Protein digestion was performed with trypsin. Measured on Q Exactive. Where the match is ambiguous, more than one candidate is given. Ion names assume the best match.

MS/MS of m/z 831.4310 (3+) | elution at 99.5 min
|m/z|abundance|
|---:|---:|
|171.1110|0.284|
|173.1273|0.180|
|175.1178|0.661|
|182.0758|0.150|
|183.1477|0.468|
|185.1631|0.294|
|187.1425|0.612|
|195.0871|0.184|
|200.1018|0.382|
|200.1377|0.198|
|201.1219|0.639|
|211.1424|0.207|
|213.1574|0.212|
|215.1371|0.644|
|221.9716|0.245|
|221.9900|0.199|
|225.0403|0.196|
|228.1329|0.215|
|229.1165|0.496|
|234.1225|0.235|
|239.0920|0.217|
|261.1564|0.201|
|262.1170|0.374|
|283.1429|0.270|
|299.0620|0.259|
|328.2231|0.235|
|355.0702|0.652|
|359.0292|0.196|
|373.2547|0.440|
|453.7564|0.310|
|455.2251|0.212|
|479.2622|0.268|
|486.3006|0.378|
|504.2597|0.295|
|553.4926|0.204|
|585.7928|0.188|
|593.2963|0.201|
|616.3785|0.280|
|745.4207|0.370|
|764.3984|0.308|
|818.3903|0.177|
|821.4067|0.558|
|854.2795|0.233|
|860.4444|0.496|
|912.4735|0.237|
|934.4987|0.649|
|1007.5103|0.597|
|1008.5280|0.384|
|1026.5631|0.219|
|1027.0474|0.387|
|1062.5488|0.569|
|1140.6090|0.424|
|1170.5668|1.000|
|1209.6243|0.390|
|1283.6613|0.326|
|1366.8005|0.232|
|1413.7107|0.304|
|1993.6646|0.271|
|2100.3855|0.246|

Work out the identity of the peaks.
175.12 -> y(1), 373.25 -> y(3), 616.38 -> y(5), 745.42 -> y(6), 860.44 -> y(7), 1007.51 -> y(8), 504.26 -> y(8)++, 1170.57 -> y(9), 585.79 -> y(9)++, 1283.66 -> y(10), 229.12 -> b(2), 479.26 -> b(4), 764.40 -> b(7), 821.41 -> b(8), 934.50 -> b(9), 1062.55 -> b(10), 1209.62 -> b(11), 1413.71 -> y(11)-NH3, 201.12 -> a(2), 171.11 -> int(GI), 195.09 -> int(HG)

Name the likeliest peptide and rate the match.
DILHGIDGIQFIYFDEKDVVR
Chance of being right: 0.99
Other possibilities: none

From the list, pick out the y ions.
y1, y3, y5, y6, y7, y8, y9 and y10.

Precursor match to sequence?
Calc. m/z 831.4322, error -1.4 ppm.

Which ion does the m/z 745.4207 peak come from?
The peak at m/z 745.4207 belongs to y(6), i.e. the last 6 residues (EKDVVR), charge 1+.

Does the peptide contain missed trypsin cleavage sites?
The chain stayed uncut after K17, which makes 1.